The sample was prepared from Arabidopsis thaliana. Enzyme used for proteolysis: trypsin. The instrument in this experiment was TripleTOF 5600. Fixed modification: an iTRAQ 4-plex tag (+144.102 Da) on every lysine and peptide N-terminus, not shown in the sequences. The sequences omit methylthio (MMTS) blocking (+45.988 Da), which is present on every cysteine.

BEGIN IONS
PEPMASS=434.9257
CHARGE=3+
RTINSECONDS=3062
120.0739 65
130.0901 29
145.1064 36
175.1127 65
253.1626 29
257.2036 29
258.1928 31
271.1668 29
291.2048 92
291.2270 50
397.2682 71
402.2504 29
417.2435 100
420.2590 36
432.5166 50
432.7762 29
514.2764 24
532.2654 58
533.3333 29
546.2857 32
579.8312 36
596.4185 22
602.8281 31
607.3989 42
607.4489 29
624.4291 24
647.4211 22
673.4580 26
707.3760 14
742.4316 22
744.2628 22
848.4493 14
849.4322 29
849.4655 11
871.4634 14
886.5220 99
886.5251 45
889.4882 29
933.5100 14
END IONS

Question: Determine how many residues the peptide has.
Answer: 9 residues long.

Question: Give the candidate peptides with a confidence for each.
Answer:
1) LRPLFDLER: 99%

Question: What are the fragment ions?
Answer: 258.19 is b1 | 397.27 is b2-NH3 | 417.24 is y3 | 532.27 is y4 | 607.40 is b4-NH3 | 624.43 is b4 | 871.46 is y7-H2O | 886.53 is b6

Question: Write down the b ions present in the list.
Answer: b1, b4 and b6.

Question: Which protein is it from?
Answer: Protein TRANSPARENT TESTA 9 (TT9, Q8W4P9), residues 823 to 831; it is shared, with other genes numbering 4.

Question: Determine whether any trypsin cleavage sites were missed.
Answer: None were missed.